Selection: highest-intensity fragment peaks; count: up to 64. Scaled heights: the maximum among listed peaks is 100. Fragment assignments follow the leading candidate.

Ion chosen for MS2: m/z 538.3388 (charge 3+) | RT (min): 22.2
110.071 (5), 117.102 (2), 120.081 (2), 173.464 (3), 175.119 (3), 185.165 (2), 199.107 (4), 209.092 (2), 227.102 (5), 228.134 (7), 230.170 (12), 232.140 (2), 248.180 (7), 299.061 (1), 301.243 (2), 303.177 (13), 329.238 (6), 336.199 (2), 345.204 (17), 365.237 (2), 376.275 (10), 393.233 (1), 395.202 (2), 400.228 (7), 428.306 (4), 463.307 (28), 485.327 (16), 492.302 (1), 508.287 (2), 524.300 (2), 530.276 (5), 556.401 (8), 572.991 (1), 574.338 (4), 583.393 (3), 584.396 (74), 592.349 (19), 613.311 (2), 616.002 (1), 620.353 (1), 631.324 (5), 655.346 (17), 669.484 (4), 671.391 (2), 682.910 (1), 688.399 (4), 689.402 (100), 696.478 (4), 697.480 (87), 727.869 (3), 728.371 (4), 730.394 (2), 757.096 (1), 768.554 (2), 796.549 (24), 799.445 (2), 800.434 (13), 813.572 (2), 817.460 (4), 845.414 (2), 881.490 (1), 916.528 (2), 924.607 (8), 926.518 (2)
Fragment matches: y_1 +K[+229.1629] = 376.275; y_2 +S = 463.307; y_3 +E = 592.349; y_4 +P = 689.402; y_4^2+ = 345.204; y_5 +Q = 817.460; y_6 +V = 916.528; b_1 +[+229.1629]-V = 329.238; b_2 +V = 428.306; b_3 +G = 485.327; b_4 +V = 584.396; b_5 +I = 697.480; b_6 +V = 796.549; b_7 +Q = 924.607; y_3-H2O = 574.338; y_4-H2O = 671.391; y_4-H2O^2+ = 336.199; y_5-H2O = 799.445; y_5-NH3 = 800.434; y_5-H2O^2+ = 400.228; a_1 = 301.243; a_4 = 556.401; a_5 = 669.484; a_6 = 768.554; int PE-CO = 199.107; int PE-H2O = 209.092; int PE = 227.102; int VQ = 228.134; cleaved tag = 230.170
Peptide candidates: {"[+229.1629]-VVGVIVQPESK[+229.1629]": 0.99}
Modified residues: a TMT 6/10/11-plex tag on the N-terminus and a TMT 6/10/11-plex tag on K11; Mass error: -1.2 ppm; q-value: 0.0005; Taxon: Chaetomium thermophilum; Measured neutral mass: 1611.995 Da; Order taken from the database: none

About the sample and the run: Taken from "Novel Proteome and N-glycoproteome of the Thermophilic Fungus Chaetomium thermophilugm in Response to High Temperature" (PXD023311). Source species: Thermochaetoides thermophila. Conditions of this sample: strain: CGMCC 3.17990; material: mycelium; medium: CCM medium; time: 3 days growth; temperature: 30, 50 and 55 °C mixed in one TMT set; fraction: 12. Proteins were digested with trypsin. Fragmentation: HCD; instrument: Q Exactive Plus.